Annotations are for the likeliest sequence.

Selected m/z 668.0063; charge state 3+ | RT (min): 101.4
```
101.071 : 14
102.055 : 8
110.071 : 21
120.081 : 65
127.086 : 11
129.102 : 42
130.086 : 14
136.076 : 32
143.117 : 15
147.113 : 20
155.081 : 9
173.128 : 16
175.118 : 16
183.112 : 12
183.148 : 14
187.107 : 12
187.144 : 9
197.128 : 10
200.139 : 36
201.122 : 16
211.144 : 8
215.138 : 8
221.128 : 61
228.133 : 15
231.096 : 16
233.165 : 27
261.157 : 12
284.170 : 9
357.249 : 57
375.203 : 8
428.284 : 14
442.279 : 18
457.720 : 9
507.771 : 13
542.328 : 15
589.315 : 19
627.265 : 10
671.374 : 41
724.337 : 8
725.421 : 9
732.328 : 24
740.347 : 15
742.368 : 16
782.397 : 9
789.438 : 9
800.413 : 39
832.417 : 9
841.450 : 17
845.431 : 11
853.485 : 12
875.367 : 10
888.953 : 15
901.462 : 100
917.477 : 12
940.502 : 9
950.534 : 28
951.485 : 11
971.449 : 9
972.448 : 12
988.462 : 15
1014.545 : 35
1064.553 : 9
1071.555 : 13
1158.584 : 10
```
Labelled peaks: 175.118: y1+ +R, 442.279: y4+ +GPL, 589.315: y5+ +M(+15.99), 789.438: y7+ +SL, 917.477: y9+ +GA, 1014.545: y10+ +P, 507.771: y10++, 875.367: b7+, 988.462: b8+ +L, 853.485: y9-CH4SO+, 950.534: y10-CH4SO+, 971.449: b8-NH3+, 221.128: a2+, 110.071: Imm-H, 120.081: Imm-F
Suggested sequence: TFGNNH(+57.02)FLPGASLM(+15.99)GPLR
Assignment confidence: 25%
Next best: (+57.02)-TFGNNHFLPGASLM(+15.99)GPLR, 10%
The doubt is over which residue is modified.
Precursor neutral mass: 2000.997 Da

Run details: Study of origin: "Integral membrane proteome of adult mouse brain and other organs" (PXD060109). In terms of species, the sample is from Mus musculus. Recorded for this sample: genotype: wild type; material: bladder; extract: integral membrane fraction (carbonate-extracted); time: adult. The peptides result from digestion with trypsin.